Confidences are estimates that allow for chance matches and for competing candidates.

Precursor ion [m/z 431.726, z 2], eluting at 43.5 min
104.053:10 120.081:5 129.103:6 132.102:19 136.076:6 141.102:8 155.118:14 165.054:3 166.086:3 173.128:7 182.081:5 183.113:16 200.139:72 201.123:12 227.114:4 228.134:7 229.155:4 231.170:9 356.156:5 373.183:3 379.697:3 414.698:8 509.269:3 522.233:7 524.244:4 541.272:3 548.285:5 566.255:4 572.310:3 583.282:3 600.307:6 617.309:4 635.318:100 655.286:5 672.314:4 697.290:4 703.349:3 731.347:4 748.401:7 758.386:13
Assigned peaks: y1 132.102, y4 548.285, y5 635.318, y6 748.401, b2 228.134, b5 600.307, b6 731.347, y5-H2O 617.309, b5-NH3 583.282, a2 200.139, a5 572.310, internal-IS-CO 173.128, internal-IS-H2O 183.113, internal-IS 201.123, internal-SRE 373.183, immonium M 104.053
Peptide call: NISREML
Confidence: 0.99
Calculated mass: 861.4378 Da; Neutral mass: 861.437 Da; Order not fixed by the main ion series: R4-E5

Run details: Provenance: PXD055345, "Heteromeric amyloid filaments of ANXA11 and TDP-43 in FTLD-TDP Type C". The sample was sourced from Homo sapiens. The sample: material: prefrontal cortex, sarkosyl-insoluble filament extract; clinical group: FTLD-TDP type C; extract: sarkosyl-insoluble, chymotrypsin digest; fraction: 1. Protein digestion was performed with chymotrypsin. The mass spectrometer used was Q Exactive Plus, with HCD as the fragmentation method.